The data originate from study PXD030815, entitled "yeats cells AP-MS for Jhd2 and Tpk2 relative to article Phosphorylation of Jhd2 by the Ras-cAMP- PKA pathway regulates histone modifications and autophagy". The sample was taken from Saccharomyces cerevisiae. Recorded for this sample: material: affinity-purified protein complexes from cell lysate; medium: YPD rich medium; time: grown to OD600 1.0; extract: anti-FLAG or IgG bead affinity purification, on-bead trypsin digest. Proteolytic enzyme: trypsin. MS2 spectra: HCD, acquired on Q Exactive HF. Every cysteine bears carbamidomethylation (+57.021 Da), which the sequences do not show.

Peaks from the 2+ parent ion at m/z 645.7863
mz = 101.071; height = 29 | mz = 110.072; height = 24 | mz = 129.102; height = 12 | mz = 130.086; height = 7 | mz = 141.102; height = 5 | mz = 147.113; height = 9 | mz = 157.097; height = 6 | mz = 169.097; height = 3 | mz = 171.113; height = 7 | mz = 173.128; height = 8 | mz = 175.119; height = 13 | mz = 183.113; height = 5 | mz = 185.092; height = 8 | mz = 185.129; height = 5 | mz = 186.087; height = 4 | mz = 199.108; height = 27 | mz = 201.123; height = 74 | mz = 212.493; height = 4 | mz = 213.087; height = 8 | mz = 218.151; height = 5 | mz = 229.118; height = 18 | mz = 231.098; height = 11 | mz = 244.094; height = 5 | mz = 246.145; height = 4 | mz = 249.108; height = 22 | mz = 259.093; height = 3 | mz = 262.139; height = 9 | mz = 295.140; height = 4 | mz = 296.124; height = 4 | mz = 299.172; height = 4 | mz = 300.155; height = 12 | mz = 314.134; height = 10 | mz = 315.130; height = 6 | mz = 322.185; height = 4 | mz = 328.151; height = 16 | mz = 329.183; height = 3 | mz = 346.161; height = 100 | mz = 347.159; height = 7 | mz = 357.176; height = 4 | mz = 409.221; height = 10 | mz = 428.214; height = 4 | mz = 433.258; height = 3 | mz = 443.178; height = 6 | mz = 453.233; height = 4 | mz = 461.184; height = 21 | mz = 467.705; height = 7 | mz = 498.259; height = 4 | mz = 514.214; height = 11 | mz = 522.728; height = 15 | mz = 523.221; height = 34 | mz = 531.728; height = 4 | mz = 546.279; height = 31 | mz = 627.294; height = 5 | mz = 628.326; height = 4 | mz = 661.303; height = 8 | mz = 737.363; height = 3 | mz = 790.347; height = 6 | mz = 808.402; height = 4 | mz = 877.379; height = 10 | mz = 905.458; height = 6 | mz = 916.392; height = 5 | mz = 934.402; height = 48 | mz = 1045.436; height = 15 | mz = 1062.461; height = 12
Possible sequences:
  DLQGSEDHSFR [very high]
Calculated mass: 1289.5636 Da; Error: -4.3 ppm; Share of listed intensity explained: 48%; Cleavages seen: 9 of 10; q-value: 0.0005
Identified fragments:
mz = 101.071; height = 29; ion = Q immonium | mz = 110.072; height = 24; ion = H immonium | mz = 129.102; height = 12; ion = none | mz = 130.086; height = 7; ion = none | mz = 141.102; height = 5; ion = none | mz = 147.113; height = 9; ion = none | mz = 157.097; height = 6; ion = none | mz = 169.097; height = 3; ion = none | mz = 171.113; height = 7; ion = none | mz = 173.128; height = 8; ion = none | mz = 175.119; height = 13; ion = y1 | mz = 183.113; height = 5; ion = none | mz = 185.092; height = 8; ion = none | mz = 185.129; height = 5; ion = none | mz = 186.087; height = 4; ion = internal QG | mz = 199.108; height = 27; ion = none | mz = 201.123; height = 74; ion = a2 | mz = 212.493; height = 4; ion = none | mz = 213.087; height = 8; ion = none | mz = 218.151; height = 5; ion = none | mz = 229.118; height = 18; ion = b2 | mz = 231.098; height = 11; ion = none | mz = 244.094; height = 5; ion = none | mz = 246.145; height = 4; ion = none | mz = 249.108; height = 22; ion = none | mz = 259.093; height = 3; ion = none | mz = 262.139; height = 9; ion = none | mz = 295.140; height = 4; ion = none | mz = 296.124; height = 4; ion = none | mz = 299.172; height = 4; ion = internal LQG | mz = 300.155; height = 12; ion = none | mz = 314.134; height = 10; ion = none | mz = 315.130; height = 6; ion = none | mz = 322.185; height = 4; ion = y2 | mz = 328.151; height = 16; ion = none | mz = 329.183; height = 3; ion = a3 | mz = 346.161; height = 100; ion = none | mz = 347.159; height = 7; ion = none | mz = 357.176; height = 4; ion = b3 | mz = 409.221; height = 10; ion = y3 | mz = 428.214; height = 4; ion = none | mz = 433.258; height = 3; ion = none | mz = 443.178; height = 6; ion = none | mz = 453.233; height = 4; ion = none | mz = 461.184; height = 21; ion = none | mz = 467.705; height = 7; ion = y8++ | mz = 498.259; height = 4; ion = none | mz = 514.214; height = 11; ion = none | mz = 522.728; height = 15; ion = y9-H2O++ | mz = 523.221; height = 34; ion = y9-NH3++ | mz = 531.728; height = 4; ion = y9++ | mz = 546.279; height = 31; ion = y4 | mz = 627.294; height = 5; ion = none | mz = 628.326; height = 4; ion = none | mz = 661.303; height = 8; ion = y5 | mz = 737.363; height = 3; ion = none | mz = 790.347; height = 6; ion = y6 | mz = 808.402; height = 4; ion = none | mz = 877.379; height = 10; ion = y7 | mz = 905.458; height = 6; ion = none | mz = 916.392; height = 5; ion = y8-H2O | mz = 934.402; height = 48; ion = y8 | mz = 1045.436; height = 15; ion = y9-NH3 | mz = 1062.461; height = 12; ion = y9